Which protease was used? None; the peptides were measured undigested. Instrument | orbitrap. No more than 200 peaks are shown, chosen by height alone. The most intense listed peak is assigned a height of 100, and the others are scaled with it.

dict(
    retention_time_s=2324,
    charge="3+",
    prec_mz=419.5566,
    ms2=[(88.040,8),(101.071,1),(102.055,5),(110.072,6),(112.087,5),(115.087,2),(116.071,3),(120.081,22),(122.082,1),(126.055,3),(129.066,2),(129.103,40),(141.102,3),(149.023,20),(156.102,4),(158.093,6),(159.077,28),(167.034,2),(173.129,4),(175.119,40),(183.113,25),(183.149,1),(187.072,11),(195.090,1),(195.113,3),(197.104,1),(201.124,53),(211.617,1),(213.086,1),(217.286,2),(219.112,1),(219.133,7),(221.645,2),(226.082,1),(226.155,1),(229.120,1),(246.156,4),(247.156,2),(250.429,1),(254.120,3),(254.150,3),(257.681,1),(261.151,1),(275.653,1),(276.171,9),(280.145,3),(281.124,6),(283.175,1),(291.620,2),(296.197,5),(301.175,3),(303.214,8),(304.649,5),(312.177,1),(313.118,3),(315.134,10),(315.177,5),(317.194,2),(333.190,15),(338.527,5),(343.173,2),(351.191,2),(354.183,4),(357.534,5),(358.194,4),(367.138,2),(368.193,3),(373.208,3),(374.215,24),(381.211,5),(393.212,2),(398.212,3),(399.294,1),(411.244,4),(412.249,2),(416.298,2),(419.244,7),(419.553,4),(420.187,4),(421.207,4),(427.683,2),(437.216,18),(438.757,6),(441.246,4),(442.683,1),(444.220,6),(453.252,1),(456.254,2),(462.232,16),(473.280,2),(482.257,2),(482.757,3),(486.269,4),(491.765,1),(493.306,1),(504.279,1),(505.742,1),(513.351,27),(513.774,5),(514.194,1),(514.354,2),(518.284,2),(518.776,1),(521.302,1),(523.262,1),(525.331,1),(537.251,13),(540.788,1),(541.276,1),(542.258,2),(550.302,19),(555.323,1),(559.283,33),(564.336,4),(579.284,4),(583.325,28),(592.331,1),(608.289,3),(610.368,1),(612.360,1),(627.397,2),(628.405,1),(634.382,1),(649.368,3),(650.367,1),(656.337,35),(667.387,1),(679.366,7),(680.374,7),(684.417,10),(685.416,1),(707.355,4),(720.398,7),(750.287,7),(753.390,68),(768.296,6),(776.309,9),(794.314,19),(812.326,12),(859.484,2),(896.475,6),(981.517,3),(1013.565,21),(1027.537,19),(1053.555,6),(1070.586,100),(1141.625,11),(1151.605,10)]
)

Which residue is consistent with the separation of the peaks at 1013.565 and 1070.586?
The difference is 57.021, which corresponds to glycine (G), residue mass 57.021.

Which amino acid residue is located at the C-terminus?
R, arginine.

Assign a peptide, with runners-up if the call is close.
{"DAGHRAVIFDR": 0.99}

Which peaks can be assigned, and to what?
175.12 → y1 +R
437.22 → y3 +FD
219.11 → y3^2
550.30 → y4 +I
275.65 → y4^2
649.37 → y5 +V
720.40 → y6 +A
438.76 → y7^2 +R
1013.57 → y8 +H
338.53 → y8^3
1070.59 → y9 +G
357.53 → y9^3
1141.63 → y10 +A
381.21 → y10^3
187.07 → b2 +DA
537.25 → b5 +GHR
608.29 → b6 +A
304.65 → b6^2
707.36 → b7 +V
354.18 → b7^2
158.09 → y1-17
859.48 → y7-17
1053.56 → y9-17
226.08 → b3-18
88.04 → a1
159.08 → a2
679.37 → a7
419.55 → precursor^3
351.19 → int. GHR
110.07 → Imm-H
112.09 → Imm-R-17
120.08 → Imm-F
650.37 → y5 M+1